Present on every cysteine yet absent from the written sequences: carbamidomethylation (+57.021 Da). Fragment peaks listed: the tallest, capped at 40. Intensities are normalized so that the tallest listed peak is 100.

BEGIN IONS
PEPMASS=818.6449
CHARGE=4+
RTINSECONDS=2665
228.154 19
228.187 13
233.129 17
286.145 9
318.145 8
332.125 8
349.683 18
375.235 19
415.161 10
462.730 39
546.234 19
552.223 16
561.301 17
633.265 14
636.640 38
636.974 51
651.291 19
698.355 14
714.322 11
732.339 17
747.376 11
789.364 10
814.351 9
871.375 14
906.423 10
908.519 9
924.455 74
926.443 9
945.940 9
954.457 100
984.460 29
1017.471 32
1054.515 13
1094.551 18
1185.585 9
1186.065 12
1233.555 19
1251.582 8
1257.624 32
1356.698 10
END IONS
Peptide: PYGPMSVGLDFSLPGMEHVYGIPEHADSLR (confidence 0.99)
Mods: none
Molecular formula: C147H219N37O44S2
Calculated monoisotopic mass: 3270.5478 Da
Precursor error: +0.8 ppm
Matched intensity: 81%
Bonds covered: 17 of 29
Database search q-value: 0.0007
Protein match: Neutral alpha-glucosidase AB (GANAB, F7C4H8)
Residues: 260-289
Measured neutral mass: 3270.550 Da
Labelled peaks: 233.129 a2 | 318.145 b3 | 349.683 y6^2+ | 375.235 y3 | 462.730 y8^2+ | 546.234 b5 | 552.223 int. PGMEH | 561.301 y5 | 633.265 b6 | 636.640 y17^3+ | 636.974 y17^3+ 13C | 651.291 int. PGMEHV | 698.355 y6 | 714.322 b7-18 | 732.339 b7 | 747.376 y13^2+ | 789.364 b8 | 924.455 y8 | 945.940 y17-17^2+ | 954.457 y17^2+ | 1017.471 b10 | 1054.515 y19^2+ | 1094.551 y10 | 1233.555 b12-18 | 1251.582 b12 | 1257.624 y11 | 1356.698 y12

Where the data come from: Material from Equus caballus was analysed. Conditions of this sample: material: seminal plasma. Proteins were digested with trypsin. Instrument: Q Exactive HF (fragmentation by HCD).